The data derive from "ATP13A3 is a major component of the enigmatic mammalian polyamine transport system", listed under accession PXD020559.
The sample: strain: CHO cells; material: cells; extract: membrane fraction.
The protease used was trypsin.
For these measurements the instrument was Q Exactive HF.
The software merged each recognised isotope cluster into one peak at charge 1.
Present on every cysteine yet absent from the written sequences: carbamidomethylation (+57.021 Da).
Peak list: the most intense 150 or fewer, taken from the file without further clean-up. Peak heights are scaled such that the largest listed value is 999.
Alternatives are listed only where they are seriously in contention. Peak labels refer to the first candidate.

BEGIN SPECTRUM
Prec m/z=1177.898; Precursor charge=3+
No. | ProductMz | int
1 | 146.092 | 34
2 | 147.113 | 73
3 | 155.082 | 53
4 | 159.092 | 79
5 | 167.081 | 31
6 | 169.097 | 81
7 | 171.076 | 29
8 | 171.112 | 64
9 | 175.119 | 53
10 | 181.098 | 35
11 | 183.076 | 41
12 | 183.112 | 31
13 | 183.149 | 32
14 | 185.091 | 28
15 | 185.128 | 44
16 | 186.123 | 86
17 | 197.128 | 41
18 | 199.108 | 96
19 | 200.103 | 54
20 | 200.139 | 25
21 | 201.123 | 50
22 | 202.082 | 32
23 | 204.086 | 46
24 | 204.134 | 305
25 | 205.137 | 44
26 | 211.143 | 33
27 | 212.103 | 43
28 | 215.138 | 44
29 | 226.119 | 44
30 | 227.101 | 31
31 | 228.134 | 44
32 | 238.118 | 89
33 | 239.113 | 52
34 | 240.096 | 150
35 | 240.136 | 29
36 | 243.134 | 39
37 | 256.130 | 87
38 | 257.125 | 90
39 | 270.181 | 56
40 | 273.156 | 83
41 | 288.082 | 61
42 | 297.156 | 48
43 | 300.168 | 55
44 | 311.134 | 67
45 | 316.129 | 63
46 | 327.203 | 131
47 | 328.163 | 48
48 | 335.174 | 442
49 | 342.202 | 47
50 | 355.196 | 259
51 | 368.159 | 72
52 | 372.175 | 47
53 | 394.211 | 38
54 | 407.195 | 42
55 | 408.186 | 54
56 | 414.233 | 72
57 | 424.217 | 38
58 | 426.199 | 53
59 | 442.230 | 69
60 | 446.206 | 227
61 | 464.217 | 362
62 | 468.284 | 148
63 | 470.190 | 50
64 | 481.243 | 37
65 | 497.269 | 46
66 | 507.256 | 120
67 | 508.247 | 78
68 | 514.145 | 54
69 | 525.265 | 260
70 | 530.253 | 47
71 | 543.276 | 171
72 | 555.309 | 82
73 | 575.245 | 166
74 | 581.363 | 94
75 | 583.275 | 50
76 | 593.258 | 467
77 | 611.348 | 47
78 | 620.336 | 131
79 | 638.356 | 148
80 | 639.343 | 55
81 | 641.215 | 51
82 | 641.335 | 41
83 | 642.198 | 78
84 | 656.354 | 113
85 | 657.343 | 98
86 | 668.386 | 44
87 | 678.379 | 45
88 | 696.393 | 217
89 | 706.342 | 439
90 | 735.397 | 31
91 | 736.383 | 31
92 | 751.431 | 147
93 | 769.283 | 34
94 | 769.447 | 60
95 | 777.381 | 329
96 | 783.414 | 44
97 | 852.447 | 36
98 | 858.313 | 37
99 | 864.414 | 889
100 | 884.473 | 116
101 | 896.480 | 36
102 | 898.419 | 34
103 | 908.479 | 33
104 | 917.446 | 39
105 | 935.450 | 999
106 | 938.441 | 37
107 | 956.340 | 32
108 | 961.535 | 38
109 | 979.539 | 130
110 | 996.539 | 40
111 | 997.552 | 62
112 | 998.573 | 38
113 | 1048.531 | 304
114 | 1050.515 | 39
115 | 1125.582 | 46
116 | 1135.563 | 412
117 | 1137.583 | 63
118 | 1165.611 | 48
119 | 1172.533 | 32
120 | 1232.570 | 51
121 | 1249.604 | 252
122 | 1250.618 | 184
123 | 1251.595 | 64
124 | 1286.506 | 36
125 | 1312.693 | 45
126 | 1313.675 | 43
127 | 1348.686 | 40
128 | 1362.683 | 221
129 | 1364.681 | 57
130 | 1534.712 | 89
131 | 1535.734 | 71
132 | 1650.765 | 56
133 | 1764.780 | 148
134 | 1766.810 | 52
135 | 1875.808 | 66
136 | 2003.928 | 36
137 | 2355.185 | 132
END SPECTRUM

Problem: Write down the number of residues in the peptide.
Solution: 33 residues long.

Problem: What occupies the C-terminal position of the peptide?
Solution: Lysine [K].

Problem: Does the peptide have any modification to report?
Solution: No modifications to list.

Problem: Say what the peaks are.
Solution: 935.450 is y9, 864.414 is y8, 593.258 is y5, 335.174 is y3, 706.342 is y6, 1135.563 is y11, 464.217 is y4, 777.381 is y7, 204.134 is y2, 1048.531 is y10, 525.265 is b6-H2O, 355.196 is int(PTGV), 1249.604 is y12, 446.206 is y4-H2O, 1362.683 is y13, 1250.618 is y12 isotope, 543.276 is b6, 575.245 is y5-H2O, 468.284 is int(PTGVI), 638.356 is b7-H2O, 1764.780 is y17, 751.431 is b8-H2O, 979.539 is b10-H2O, 884.473 is b9, 656.354 is b7, 199.108 is int(PT), 581.363 is int(PTGVIL), 257.125 is int(QQ), 238.118 is int(PTG-H2O), 256.130 is int(PTG), 186.123 is y2-H2O, 159.092 is imm. W, 147.113 is y1, 1535.734 is y28-H2O²⁺, 1875.808 is y18-NH3, 171.112 is int(PT-CO), 316.129 is int(WE), 997.552 is b10, 288.082 is int(DDG), 769.447 is b8, 270.181 is int(GVI), 300.168 is int(LW), 200.103 is int(AQ), 426.199 is b5-H2O, 1232.570 is y12-NH3, 201.123 is int(SL), 1165.611 is b11-H2O, 328.163 is int(AQQ), 372.175 is int(LEE), 342.202 is int(ILD), 215.138 is int(LE-CO), 205.137 is y2 isotope, 185.128 is int(LA), 228.134 is int(LN), 243.134 is int(LE), 917.446 is y9-H2O, 181.098 is int(PT-H2O), 202.082 is int(NS), 183.112 is int(SL-H2O), 167.081 is int(SP-H2O), 171.076 is b2-H2O, 185.091 is int(SP), 200.139 is int(LN-CO)

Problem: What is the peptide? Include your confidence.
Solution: TSPTGVILDLWEAQQQDDGDLNSLASALEEMGK (confident)

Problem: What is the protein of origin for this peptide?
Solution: Netrin receptor UNC5 (Unc5b, A0A9J7EVE9), residues 901 to 933 (other genes whose proteins hold it: 1).

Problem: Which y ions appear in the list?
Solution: y1, y2, y3, y4, y5, y6, y7, y8, y9, y10, y11, y12, y13 and y17.

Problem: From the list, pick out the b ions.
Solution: b6, b7, b8, b9 and b10.

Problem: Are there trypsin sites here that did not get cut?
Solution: The peptide contains none.